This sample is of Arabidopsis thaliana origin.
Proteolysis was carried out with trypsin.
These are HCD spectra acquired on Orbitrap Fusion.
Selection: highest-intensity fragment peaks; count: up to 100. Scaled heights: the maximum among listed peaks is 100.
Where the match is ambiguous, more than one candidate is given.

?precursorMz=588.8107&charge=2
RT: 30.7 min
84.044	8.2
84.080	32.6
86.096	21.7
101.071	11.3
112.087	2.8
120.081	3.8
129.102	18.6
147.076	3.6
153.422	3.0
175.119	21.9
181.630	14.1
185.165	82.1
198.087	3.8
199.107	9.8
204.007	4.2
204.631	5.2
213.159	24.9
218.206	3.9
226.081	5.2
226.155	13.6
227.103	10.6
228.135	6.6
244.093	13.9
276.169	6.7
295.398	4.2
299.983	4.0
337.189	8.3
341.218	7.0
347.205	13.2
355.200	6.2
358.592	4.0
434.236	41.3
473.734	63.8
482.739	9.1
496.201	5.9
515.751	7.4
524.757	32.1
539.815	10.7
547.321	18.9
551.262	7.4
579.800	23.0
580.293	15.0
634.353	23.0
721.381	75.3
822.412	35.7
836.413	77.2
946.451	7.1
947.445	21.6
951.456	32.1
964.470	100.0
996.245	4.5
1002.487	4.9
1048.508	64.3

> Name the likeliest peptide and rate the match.
LVQDSSLSATR - 0.99

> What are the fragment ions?
imm. Q-NH3 = 84.044 | imm. L/I = 86.096 | imm. Q = 101.071 | imm. R-NH3 = 112.087 | y1 = 175.119 | a2 = 185.165 | b2 = 213.159 | internal VQ = 228.135 | internal QD = 244.093 | y2 = 276.169 | b3 = 341.218 | y3 = 347.205 | y4 = 434.236 | y9-H2O^2 = 473.734 | y9^2 = 482.739 | y5 = 547.321 | y6 = 634.353 | y7 = 721.381 | y8 = 836.413 | y9-NH3 = 947.445 | y9 = 964.470